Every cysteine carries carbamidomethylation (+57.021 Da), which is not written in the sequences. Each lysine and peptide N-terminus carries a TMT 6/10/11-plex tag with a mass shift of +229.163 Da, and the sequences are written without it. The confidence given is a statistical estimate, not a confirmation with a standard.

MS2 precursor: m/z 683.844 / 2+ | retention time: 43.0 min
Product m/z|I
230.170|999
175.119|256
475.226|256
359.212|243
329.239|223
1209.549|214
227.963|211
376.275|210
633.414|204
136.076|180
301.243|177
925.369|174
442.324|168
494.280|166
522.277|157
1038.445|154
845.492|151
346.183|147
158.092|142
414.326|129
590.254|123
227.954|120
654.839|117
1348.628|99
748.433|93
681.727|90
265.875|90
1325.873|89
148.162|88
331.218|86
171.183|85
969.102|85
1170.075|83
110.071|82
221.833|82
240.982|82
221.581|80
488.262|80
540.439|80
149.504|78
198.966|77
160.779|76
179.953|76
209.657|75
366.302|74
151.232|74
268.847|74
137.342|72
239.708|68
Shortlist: {"VIYGDDENGR": "confident, 99%"}
Modified residues: only the fixed ones; Molecular formula: C55[13C]4H92N15[15N]O21; Theoretical neutral mass: 1365.6727 Da; Matched intensity: 44%; Precursor neutral mass: 1365.673 Da; Residues whose order the peaks leave open: Y3-D5, N8-G9
Peak assignments:
ion	m/z
Y immonium	136.076
y1-NH3	158.092
y1	175.119
intact tag	230.170
a1	301.243
b1	329.239
y3	346.183
a2	414.326
b2	442.324
y4	475.226
y5	590.254
y8	925.369
y9	1038.445

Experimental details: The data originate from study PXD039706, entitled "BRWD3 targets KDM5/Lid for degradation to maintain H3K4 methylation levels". The sample derives from Drosophila melanogaster. The sample: material: embryos; time: 18-24 h after egg laying; extract: anti-HA immunoprecipitation; mixed conditions: BRWD3-HA IP and Oregon-R control IP, 3 replicates each. The proteins underwent trypsin digestion. Run on Orbitrap Fusion, fragmented with HCD.